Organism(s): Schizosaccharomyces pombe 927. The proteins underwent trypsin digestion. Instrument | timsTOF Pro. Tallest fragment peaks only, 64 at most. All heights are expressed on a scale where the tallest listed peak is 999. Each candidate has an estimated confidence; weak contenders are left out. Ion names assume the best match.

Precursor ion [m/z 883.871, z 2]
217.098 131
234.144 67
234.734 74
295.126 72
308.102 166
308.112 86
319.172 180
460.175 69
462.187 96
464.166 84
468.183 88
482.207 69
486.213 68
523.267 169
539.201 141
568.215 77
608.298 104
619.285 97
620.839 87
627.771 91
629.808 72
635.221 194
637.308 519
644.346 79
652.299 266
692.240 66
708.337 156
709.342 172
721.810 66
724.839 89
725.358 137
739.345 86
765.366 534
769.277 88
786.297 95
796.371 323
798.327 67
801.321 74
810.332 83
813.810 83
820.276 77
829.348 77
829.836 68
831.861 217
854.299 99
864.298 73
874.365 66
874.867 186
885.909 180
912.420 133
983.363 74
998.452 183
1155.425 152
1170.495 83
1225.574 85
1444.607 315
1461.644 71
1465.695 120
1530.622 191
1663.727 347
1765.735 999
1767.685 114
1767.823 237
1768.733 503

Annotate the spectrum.
234.144 → y2
608.298 → y5
739.345 → y6
796.371 → y7
998.452 → y9
1170.495 → y11
810.332 → y15++
308.102 → b2
769.277 → b7
627.771 → y12-NH3++
721.810 → y14-NH3++
801.321 → y15-H2O++
874.867 → p-H2O++

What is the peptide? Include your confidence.
FC[+57.0215]TSTGDAMGMNM[+15.9949]ISK
How sure: high
Not ruled out: FC[+57.0215]TSTGDAMGM[+15.9949]NMISK, very low
Apparently also in the isolation window: FSSC[+57.0215]GGGGGSFGAGGGFGSR/2 at m/z 883.37, with y3 319.172, y7 637.308, y8 708.337, y9 765.366, y17 1444.607